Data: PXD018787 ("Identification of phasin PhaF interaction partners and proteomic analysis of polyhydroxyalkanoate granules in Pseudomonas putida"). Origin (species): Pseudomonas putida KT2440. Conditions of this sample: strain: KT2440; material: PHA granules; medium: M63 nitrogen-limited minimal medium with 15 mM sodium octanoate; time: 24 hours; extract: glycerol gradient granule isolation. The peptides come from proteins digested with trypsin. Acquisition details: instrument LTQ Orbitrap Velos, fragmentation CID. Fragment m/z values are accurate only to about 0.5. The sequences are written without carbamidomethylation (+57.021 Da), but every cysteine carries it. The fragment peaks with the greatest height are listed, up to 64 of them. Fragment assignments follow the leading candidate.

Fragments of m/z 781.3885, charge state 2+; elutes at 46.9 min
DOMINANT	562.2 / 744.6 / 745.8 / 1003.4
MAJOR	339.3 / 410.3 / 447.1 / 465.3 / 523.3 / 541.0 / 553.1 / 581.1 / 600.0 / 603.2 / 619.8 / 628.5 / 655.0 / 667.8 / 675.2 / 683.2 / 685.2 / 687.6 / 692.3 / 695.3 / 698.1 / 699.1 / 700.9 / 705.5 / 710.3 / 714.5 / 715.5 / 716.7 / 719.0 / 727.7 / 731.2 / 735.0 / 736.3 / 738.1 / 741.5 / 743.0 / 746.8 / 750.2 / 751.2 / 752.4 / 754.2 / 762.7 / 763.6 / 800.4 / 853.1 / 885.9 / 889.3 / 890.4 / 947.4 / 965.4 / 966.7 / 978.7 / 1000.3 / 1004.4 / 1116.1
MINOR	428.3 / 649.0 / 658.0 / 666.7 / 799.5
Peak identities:
562.2	y5
1003.4	y9
675.2	y6
447.1	y4
716.7	y14++
1000.3	b10
889.3	y8
1004.4	y9 13C
890.4	y8 13C
Likeliest peptide: ESASAINITLN(+0.98)GSQR
Match confidence: 0.35
Alternative assignments: none close